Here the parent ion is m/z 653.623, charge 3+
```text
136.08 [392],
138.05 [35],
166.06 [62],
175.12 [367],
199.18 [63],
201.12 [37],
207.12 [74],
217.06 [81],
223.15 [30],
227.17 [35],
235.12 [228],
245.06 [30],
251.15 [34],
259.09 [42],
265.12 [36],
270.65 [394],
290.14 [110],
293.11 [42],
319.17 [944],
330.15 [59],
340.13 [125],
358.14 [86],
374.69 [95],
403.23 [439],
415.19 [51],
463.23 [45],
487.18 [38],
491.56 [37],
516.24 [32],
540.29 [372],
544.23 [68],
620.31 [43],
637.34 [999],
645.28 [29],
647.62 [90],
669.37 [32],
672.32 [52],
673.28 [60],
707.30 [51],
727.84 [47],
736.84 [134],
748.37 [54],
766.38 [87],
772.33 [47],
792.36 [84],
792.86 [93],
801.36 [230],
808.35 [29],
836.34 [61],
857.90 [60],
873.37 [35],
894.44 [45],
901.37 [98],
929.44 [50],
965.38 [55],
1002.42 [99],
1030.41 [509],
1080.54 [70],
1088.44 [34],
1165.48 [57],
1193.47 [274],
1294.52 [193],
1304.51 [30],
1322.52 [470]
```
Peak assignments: 136.08 is imm(Y) | 175.12 is y1 | 207.12 is internal-PH-CO | 217.06 is a2 | 223.15 is internal-HI-CO | 235.12 is internal-PH | 245.06 is b2 | 251.15 is internal-HI | 259.09 is internal-EE | 265.12 is internal-EY-CO | 270.65 is y4++ | 290.14 is y2 | 293.11 is internal-EY | 319.17 is y5++ | 330.15 is a3 | 340.13 is b3-H2O | 358.14 is b3 | 374.69 is y6-H2O++ | 403.23 is y3 | 415.19 is internal-EER | 463.23 is internal-PHID | 487.18 is b4 | 540.29 is y4 | 544.23 is internal-EERE | 620.31 is y5-NH3 | 637.34 is y5 | 647.62 is prec-H2O+++ | 672.32 is y10++ | 727.84 is y11-H2O++ | 736.84 is y11++ | 748.37 is y6-H2O | 766.38 is y6 | 772.33 is b6 | 792.36 is y12-H2O++ | 792.86 is y12-H2O++ isotope | 801.36 is y12++ | 857.90 is y13++ | 873.37 is a7 | 901.37 is b7 | 929.44 is y7 | 1002.42 is a8 | 1030.41 is b8 | 1165.48 is a9 | 1193.47 is b9 | 1294.52 is a10 | 1304.51 is b10-H2O | 1322.52 is b10
Proposed peptide: C(+39.99)TIEEREEYEPHIDR (75%)
Observed mass: 1957.847 Da

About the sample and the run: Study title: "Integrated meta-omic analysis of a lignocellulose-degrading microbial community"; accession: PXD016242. Sample details: organism: SEM1b microbial consortium (Ruminiclostridium thermocellum, Coprothermobacter proteolyticus, Methanothermobacter thermautotrophicus and others); material: cells from culture; medium: spruce cellulose medium; time: 18 h. Proteolysis: trypsin. Tandem mass spectra were obtained on Q Exactive by means of HCD fragmentation.